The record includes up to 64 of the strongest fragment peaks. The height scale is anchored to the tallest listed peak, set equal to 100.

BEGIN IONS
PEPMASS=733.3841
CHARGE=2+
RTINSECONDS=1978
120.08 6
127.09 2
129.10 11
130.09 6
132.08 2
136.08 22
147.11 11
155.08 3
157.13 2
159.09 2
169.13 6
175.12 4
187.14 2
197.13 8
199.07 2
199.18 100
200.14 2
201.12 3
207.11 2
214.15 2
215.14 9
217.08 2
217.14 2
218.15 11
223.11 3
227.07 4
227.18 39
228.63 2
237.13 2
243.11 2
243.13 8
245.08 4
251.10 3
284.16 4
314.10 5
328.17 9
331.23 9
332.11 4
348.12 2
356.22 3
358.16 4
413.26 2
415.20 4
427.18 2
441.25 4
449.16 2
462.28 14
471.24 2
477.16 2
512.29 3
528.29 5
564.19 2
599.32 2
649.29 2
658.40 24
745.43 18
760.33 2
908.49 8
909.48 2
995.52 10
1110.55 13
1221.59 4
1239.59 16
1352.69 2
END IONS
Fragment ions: 147.11 is y1, 218.15 is y2, 331.23 is y3, 462.28 is y4, 658.40 is y6, 745.43 is y7, 908.49 is y8, 995.52 is y9, 1110.55 is y10, 1239.59 is y11, 1352.69 is y12, 227.18 is b2, 356.22 is b3, 471.24 is b4, 129.10 is y1-H2O, 130.09 is y1-NH3, 200.14 is y2-H2O, 201.12 is y2-NH3, 1221.59 is y11-H2O, 199.18 is a2, 169.13 is int PV-CO, 197.13 is int PV, 215.14 is int LE-CO, 217.08 is int ED-CO, 223.11 is int SY-CO, 227.07 is int ED-H2O, 243.13 is int LE, 245.08 is int ED, 251.10 is int SY, 284.16 is int SPV, 314.10 is int EDS-H2O, 328.17 is int PVM, 332.11 is int EDS, 358.16 is int LED, 415.20 is int SPVM, 441.25 is int PVML, 512.29 is int PVMLA, 136.08 is Y immonium
Top candidate: LLEDSYSPVMLAK (0.99)
Elemental formula: C66H108N14O21S
Precursor error: +0.2 ppm
Backbone bonds with an ion: 11 of 12
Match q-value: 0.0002
Species: Gallus gallus
Stretches of unproven order: P8-V9

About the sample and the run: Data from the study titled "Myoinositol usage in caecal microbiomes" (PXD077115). The sample was taken from Gallus gallus. Recorded for this sample: material: enrichment culture cell pellet from caecal digesta; treatment: 13C-labelled myo-inositol, 1 mM; dose: 1 mM; time: 8 hour incubation; medium: anaerobic minimal medium, 39 °C. Proteolytic enzyme: trypsin. Instrument: Q Exactive HF; fragmentation: HCD.